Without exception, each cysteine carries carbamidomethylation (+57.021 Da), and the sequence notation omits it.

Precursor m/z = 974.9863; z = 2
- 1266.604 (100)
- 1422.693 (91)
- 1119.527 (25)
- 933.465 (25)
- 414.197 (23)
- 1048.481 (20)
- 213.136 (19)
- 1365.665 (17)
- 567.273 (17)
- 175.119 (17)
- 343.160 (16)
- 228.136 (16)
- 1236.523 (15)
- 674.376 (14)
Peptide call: ALDNIGVFADGSDSAVLER
Est. probability: 0.99
Elemental formula: C83H133N23O31 | Calculated monoisotopic mass: 1947.9538 Da | Precursor mass error: +2.2 ppm | Intensity explained: 92% | Backbone bonds with an ion: 9 of 18
Marked peaks:
175.119,y1
228.136,internal-NI
343.160,internal-LDN
414.197,b4
567.273,b6-17
674.376,y6
933.465,y9
1048.481,y10
1119.527,y11
1266.604,y12
1365.665,y13
1422.693,y14

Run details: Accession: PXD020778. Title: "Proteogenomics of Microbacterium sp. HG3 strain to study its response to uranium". The analysed material came from Microbacterium sp. Experimental condition: strain: HG3. Digested with trypsin. Instrument for these spectra: Q Exactive HF.